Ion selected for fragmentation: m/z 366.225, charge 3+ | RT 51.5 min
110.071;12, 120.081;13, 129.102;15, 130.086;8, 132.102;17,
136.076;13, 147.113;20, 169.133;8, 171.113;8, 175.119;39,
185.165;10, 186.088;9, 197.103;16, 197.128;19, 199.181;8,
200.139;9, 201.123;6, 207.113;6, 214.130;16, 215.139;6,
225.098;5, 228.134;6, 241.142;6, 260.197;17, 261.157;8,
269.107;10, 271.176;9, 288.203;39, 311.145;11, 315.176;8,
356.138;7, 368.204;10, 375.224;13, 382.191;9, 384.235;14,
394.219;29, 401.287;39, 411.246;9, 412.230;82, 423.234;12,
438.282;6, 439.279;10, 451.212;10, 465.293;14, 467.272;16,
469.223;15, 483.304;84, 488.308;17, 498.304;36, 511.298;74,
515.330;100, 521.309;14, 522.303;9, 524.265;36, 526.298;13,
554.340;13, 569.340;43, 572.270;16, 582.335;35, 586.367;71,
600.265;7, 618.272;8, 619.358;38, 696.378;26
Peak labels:
515.330  y4+
483.304  a5+
412.230  b4+
511.298  b5+
586.367  y5+
569.340  y5-NH3+
175.119  y1+
288.203  y2+
401.287  y3+
498.304  y4-NH3+
582.335  b6+
394.219  b4-H2O+
696.378  b7+
197.103  b2-NH3+
214.130  b2+
384.235  a4+
554.340  a6+
271.176  y2-NH3+
186.088  int AN
200.139  int NL-CO
171.113  int VA
228.134  int NL
201.123  int TV
Suggested sequence: GRPTVANLLR (0.99)
PTMs: none; Calculated monoisotopic mass: 1095.6513 Da; Intensity explained: 61%; Bonds covered: 7 of 9; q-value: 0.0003; Order taken from the database: G1-R2, P3-T4

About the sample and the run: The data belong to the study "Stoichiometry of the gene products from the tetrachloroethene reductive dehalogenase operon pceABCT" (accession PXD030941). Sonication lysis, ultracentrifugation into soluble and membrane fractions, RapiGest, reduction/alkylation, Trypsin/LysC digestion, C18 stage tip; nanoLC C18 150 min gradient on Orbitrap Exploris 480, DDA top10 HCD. Digestion protease: trypsin. These spectra were measured on Orbitrap Exploris 480.